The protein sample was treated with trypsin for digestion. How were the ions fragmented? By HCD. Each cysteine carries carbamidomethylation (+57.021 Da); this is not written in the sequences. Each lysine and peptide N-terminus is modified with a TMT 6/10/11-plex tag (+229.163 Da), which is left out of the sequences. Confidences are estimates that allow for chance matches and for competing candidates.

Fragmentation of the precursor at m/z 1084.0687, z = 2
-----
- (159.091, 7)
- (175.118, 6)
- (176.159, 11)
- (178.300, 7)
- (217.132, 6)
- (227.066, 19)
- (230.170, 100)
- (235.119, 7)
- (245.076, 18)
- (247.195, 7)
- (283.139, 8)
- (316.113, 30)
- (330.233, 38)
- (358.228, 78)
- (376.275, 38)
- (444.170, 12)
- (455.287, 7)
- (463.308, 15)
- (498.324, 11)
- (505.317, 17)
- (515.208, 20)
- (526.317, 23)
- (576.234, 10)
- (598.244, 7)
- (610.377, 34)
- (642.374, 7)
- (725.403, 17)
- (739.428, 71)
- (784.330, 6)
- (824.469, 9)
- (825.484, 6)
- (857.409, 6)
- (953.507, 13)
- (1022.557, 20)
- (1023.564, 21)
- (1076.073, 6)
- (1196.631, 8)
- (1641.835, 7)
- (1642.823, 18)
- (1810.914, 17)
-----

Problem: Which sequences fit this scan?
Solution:
- QPAPFSDEIEVDFSK [99%]

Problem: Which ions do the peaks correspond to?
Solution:
  230.17 tag ion
  330.23 a1
  358.23 b1
  376.28 y1
  455.29 b2
  463.31 y2
  498.32 a3
  526.32 b3
  576.23 int(PFSDE)
  610.38 y3
  725.40 y4
  824.47 y5
  953.51 y6
  1641.84 y12